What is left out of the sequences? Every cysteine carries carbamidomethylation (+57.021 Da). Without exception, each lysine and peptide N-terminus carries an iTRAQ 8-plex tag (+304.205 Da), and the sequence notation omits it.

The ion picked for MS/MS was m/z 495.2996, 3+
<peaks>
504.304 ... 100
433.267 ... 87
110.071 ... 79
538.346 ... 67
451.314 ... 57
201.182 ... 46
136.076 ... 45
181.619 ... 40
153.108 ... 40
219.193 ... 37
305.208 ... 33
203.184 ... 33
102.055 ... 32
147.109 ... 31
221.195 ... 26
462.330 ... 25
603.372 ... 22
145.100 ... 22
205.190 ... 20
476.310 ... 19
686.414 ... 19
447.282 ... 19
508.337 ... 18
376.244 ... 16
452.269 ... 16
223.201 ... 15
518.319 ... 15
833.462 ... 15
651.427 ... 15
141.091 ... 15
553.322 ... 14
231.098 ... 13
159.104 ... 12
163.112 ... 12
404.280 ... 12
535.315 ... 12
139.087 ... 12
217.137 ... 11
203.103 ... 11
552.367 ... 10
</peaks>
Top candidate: QAVTELSK [secure, 99%]
Elemental formula: C51[13C]14H114N16[15N]2O20
Calculated mass: 1482.8867 Da
Mass error: -6.6 ppm
Intensity explained: 41%
Bonds covered: 6 of 7
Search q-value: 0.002
Peak identities:
<peaks>
504.304 ... 100 <b2>
433.267 ... 87 <b1>
110.071 ... 79 <n/a>
538.346 ... 67 <y2>
451.314 ... 57 <y1>
201.182 ... 46 <n/a>
136.076 ... 45 <n/a>
181.619 ... 40 <n/a>
153.108 ... 40 <n/a>
219.193 ... 37 <n/a>
305.208 ... 33 <intact tag>
203.184 ... 33 <n/a>
102.055 ... 32 <immonium E>
147.109 ... 31 <n/a>
221.195 ... 26 <n/a>
462.330 ... 25 <n/a>
603.372 ... 22 <b3>
145.100 ... 22 <n/a>
205.190 ... 20 <n/a>
476.310 ... 19 <a2>
686.414 ... 19 <b4-H2O>
447.282 ... 19 <n/a>
508.337 ... 18 <n/a>
376.244 ... 16 <n/a>
452.269 ... 16 <n/a>
223.201 ... 15 <n/a>
518.319 ... 15 <n/a>
833.462 ... 15 <b5>
651.427 ... 15 <y3>
141.091 ... 15 <n/a>
553.322 ... 14 <n/a>
231.098 ... 13 <n/a>
159.104 ... 12 <n/a>
163.112 ... 12 <n/a>
404.280 ... 12 <n/a>
535.315 ... 12 <n/a>
139.087 ... 12 <n/a>
217.137 ... 11 <n/a>
203.103 ... 11 <n/a>
552.367 ... 10 <n/a>
</peaks>

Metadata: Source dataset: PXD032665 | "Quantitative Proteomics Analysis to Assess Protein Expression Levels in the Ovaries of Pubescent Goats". Organism(s): Capra hircus. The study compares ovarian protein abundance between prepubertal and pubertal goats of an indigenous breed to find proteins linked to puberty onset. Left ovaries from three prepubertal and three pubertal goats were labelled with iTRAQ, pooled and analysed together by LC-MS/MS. Proteins were digested with trypsin. The data come from Q Exactive HF.